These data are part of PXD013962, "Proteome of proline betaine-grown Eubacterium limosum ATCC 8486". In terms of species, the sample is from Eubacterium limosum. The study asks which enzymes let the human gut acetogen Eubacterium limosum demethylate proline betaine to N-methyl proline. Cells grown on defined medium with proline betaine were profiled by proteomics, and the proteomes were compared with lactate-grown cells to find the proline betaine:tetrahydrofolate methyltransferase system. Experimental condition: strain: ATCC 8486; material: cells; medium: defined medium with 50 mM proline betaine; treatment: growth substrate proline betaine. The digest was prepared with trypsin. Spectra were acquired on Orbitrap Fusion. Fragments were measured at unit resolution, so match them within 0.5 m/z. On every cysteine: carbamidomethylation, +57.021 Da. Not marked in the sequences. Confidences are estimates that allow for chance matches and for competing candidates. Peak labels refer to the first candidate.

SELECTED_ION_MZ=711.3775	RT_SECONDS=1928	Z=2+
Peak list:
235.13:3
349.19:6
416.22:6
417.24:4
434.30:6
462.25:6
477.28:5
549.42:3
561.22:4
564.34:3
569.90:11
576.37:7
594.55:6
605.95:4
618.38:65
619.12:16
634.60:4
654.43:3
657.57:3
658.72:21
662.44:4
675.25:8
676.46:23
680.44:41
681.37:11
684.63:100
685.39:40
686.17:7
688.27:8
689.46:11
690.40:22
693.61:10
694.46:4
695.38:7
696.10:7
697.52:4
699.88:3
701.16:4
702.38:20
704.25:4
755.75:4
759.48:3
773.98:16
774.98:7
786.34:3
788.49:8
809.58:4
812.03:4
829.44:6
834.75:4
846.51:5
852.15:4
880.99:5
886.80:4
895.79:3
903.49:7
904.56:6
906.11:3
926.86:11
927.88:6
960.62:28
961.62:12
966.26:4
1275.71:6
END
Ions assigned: 235.13: b2 | 349.19: b3 | 434.30: a4 | 462.25: b4 | 477.28: y4 | 576.37: y5 | 594.55: y11²⁺ | 689.46: y6 | 702.38: precursor-H2O²⁺ | 788.49: y7 | 829.44: b8-NH3 | 846.51: b8 | 903.49: y8 | 960.62: y9 | 961.62: y9 iso1 | 1275.71: b12
Suggested sequence: YANIGDVIVCAVK
Posterior probability: 0.99
Alternatives: none
Calculated monoisotopic mass: 1420.7384 Da; Precursor mass error: +1.4 ppm; Share of listed intensity explained: 21%; Cleavages seen: 9 of 12; Organism: Eubacterium limosum; Measured neutral mass: 1420.740 Da